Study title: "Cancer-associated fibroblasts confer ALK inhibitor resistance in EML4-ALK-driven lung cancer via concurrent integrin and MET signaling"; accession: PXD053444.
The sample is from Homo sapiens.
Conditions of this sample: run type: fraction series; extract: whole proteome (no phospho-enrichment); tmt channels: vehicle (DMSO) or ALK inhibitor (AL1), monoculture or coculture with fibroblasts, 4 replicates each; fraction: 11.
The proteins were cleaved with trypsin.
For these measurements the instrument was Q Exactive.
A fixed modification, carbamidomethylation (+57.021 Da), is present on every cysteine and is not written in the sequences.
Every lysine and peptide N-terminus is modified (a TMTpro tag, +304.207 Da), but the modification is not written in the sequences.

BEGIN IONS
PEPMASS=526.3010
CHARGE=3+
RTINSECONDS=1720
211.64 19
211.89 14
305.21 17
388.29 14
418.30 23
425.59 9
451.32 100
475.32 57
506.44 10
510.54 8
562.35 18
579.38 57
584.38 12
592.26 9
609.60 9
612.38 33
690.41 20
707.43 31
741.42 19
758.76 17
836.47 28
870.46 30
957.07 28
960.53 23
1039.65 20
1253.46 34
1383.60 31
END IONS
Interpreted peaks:
451.32 y1
579.38 y2
707.43 y3
836.47 y4
418.30 b1
475.32 b2
612.38 b3
741.42 b4
870.46 b5
562.35 y2-NH3
690.41 y3-NH3
584.38 a3
305.21 whole tag
Proposed sequence: LGHEEQQK [high]
Calculated monoisotopic mass: 1575.8866 Da; Precursor mass error: -3.4 ppm; Share of listed intensity explained: 64%; Backbone bonds with an ion: 7 of 7; From protein: Reticulocalbin-2 (RCN2, Q14257); Residues: 57-64; Observed mass: 1575.881 Da; Residues the ladder does not order: none